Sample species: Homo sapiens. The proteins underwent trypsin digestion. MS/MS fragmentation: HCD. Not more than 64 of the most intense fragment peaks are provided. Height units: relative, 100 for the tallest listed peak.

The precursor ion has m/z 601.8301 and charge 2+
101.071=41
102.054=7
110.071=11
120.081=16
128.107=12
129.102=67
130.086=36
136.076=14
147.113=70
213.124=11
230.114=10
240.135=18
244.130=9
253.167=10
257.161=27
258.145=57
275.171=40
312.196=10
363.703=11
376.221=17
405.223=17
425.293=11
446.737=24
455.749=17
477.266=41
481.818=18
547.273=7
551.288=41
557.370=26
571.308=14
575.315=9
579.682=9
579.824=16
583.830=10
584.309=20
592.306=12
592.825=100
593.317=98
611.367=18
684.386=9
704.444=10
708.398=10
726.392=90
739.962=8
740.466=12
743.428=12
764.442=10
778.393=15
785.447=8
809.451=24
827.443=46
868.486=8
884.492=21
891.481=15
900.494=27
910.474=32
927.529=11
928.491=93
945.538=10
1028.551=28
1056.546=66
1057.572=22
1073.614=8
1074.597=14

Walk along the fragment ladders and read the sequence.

The uncharged mass of the precursor at m/z 601.8301 (2+) is 1201.646 Da.

y series, C-terminal residue first, counted from water plus a proton (19.018):
y1 147.113: +128.095 = K
y2 275.171: +128.058 = Q
y3 376.221: +101.050 = T
y4 477.266: +101.045 = T
Mass difference, last y ion to MH+: 725.39 = an open gap

b series, N-terminal residue first, counted from a proton (1.007):
b? 425.293: +424.286 = an open gap
b? 611.367: +186.074 = W
b? 726.392: +115.025 = D
b? 827.443: +101.051 = T
b? 928.491: +101.048 = T
b? 1056.546: +128.055 = Q
From the end of the b ladder to the whole peptide (MH+, less water): 128.10 = K

What the steps support is {424.286}WDTTQK; they leave the rest open.

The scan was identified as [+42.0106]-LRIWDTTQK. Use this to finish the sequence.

- [+42.0106]-LRI: calculated 424.280, observed 424.286
Its calculated mass is 1201.646 Da, and the precursor gives 1201.646.

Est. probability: 99%
Peak assignments: {"y1+": 147.113, "y2+": 275.171, "y3+": 376.221, "y4+": 477.266, "b3+": 425.293, "b4+": 611.367, "b5+": 726.392, "b5++": 363.703, "b6+": 827.443, "b7+": 928.491, "b8+": 1056.546, "y1-H2O+": 129.102, "y1-NH3+": 130.086, "y2-H2O+": 257.161, "y2-NH3+": 258.145, "b6-H2O++": 405.223, "b7-H2O+": 910.474, "b7-H2O++": 455.749, "a1+": 128.107, "a7+": 900.494, "a8+": 1028.551, "precursor-H2O++": 592.825, "precursor-NH3++": 593.317, "internal TQ": 230.114, "imm. Q": 101.071}